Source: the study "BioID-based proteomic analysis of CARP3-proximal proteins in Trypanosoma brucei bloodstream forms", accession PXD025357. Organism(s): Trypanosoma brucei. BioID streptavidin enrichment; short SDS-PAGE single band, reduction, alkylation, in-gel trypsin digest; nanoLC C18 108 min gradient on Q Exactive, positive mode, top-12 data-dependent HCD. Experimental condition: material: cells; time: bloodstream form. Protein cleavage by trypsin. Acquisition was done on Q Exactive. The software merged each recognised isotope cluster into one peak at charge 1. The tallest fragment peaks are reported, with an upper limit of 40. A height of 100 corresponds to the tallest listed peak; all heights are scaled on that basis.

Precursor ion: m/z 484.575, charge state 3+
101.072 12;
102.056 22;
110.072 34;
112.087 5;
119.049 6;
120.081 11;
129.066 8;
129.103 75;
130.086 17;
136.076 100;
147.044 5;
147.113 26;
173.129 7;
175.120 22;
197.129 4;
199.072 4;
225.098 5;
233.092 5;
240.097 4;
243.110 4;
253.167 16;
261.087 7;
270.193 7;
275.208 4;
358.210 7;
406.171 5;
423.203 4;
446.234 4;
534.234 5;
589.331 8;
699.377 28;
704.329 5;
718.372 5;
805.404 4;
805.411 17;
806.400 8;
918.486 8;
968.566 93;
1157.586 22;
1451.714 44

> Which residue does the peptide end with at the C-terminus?
Lysine [K].

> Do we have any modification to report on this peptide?
None to report.

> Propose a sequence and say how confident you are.
YNQQLSEENAKK
Certainty: 99%
Lower-ranked matches: none

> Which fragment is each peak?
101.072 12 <imm. Q>;
102.056 22 <imm. E>;
110.072 34 <n/a>;
112.087 5 <n/a>;
119.049 6 <n/a>;
120.081 11 <n/a>;
129.066 8 <n/a>;
129.103 75 <y1-H2O>;
130.086 17 <y1-NH3>;
136.076 100 <imm. Y>;
147.044 5 <n/a>;
147.113 26 <y1>;
173.129 7 <n/a>;
175.120 22 <n/a>;
197.129 4 <n/a>;
199.072 4 <n/a>;
225.098 5 <n/a>;
233.092 5 <n/a>;
240.097 4 <n/a>;
243.110 4 <n/a>;
253.167 16 <n/a>;
261.087 7 <b2-NH3>;
270.193 7 <n/a>;
275.208 4 <y2>;
358.210 7 <n/a>;
406.171 5 <b3>;
423.203 4 <n/a>;
446.234 4 <n/a>;
534.234 5 <b4>;
589.331 8 <y5>;
699.377 28 <n/a>;
704.329 5 <n/a>;
718.372 5 <y6>;
805.404 4 <y7>;
805.411 17 <n/a>;
806.400 8 <n/a>;
918.486 8 <y8>;
968.566 93 <n/a>;
1157.586 22 <y10-NH3>;
1451.714 44 <prec>

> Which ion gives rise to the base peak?
You are looking at imm. Y at m/z 136.076, which corresponds to the immonium ion of tyrosine.

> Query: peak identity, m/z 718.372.
m/z 718.372 represents y6, namely the last 6 residues (EENAKK), charge 1+.